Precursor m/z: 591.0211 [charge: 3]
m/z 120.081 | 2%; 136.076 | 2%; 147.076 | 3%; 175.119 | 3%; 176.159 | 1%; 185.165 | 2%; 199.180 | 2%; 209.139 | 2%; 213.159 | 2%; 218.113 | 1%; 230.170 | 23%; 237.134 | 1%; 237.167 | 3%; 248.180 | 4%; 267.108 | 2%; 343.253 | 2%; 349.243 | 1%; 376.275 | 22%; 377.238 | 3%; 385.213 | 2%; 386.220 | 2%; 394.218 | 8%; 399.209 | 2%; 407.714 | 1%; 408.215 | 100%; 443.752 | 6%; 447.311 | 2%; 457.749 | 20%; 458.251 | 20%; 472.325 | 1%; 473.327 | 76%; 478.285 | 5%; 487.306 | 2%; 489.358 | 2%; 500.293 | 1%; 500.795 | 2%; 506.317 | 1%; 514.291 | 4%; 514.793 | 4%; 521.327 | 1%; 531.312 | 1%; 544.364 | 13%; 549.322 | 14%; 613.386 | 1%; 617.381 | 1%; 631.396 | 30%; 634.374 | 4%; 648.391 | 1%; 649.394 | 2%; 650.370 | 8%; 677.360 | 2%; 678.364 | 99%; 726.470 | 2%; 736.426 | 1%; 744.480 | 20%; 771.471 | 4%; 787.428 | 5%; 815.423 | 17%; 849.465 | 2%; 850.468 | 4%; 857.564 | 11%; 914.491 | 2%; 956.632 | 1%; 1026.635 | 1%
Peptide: [+229.1629]-FTAEHVIISAPK[+229.1629] (confidence 99%)
Mods: a TMT 6/10/11-plex tag on the N-terminus and a TMT 6/10/11-plex tag on K12 | Formula: C77[13C]8H137N17[15N]2O21 | Calculated monoisotopic mass: 1770.0446 Da | Error: -1.7 ppm | Explained intensity: 88% | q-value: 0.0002 | Precursor neutral mass: 1770.041 Da | Order not shown by the fragments: none
Fragment ions: 120.081 -> immonium F, 185.165 -> int VI-CO, 209.139 -> int HV-CO, 213.159 -> int VI, 230.170 -> cleaved tag, 237.134 -> int HV, 237.167 -> y2++, 267.108 -> int EH, 349.243 -> a1, 376.275 -> y1, 377.238 -> b1, 399.209 -> b5-H2O++, 408.215 -> b5++, 457.749 -> b6++, 458.251 -> b6++ isotope, 473.327 -> y2, 478.285 -> b2, 514.291 -> b7++, 514.793 -> b7++ isotope, 521.327 -> a3, 531.312 -> b3-H2O, 544.364 -> y3, 549.322 -> b3, 613.386 -> y4-H2O, 631.396 -> y4, 650.370 -> a4, 678.364 -> b4, 726.470 -> y5-H2O, 744.480 -> y5, 787.428 -> a5, 815.423 -> b5, 857.564 -> y6, 914.491 -> b6, 956.632 -> y7

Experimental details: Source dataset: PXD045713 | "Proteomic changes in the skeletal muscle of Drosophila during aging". The material is from Drosophila melanogaster. Thoraces (50 per sample) homogenised in 8 M urea, LysC/trypsin digestion, TMT 10-plex labelling, pooled, basic pH reverse-phase fractionation, acidic pH C18 nanoLC-MS/MS on Orbitrap Fusion, data-dependent HCD. Sample conditions: run type: fraction series; strain: w1118; material: thorax (skeletal muscle), male; mixed conditions: age 1 week and 8 weeks; fraction: 2. Proteolytic enzyme: trypsin. The fragmentation method was HCD, and the measurements were made on Orbitrap Fusion.